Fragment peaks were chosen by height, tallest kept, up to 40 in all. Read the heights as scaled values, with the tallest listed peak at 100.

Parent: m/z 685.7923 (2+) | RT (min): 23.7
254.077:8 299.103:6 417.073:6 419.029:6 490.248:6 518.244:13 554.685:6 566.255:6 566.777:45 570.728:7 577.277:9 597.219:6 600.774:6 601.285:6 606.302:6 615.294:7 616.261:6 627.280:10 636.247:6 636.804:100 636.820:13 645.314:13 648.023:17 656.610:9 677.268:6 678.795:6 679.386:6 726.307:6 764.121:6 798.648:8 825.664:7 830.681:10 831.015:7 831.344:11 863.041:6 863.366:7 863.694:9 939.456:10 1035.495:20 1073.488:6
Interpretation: AS[+79.9663]PPPTYSPSMR
Estimated confidence: 90%
Modifications: phosphorylation on S2
Chemical formula: C56H88N15O21PS
Monoisotopic mass: 1369.5738 Da
Precursor mass error: -2.7 ppm
Cleavages seen: 4 of 11
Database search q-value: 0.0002
Fragment ions: 490.248 (y4), 566.777 (y10++), 577.277 (y5), 601.285 (y11-H3PO4++), 636.804 (precursor-H3PO4++), 1035.495 (y9)

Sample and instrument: The biological source of the sample is Homo sapiens. Sample conditions: strain: HEK293T; material: cell lysate; extract: TiO2 phosphopeptide enrichment. Protease for the digest: trypsin.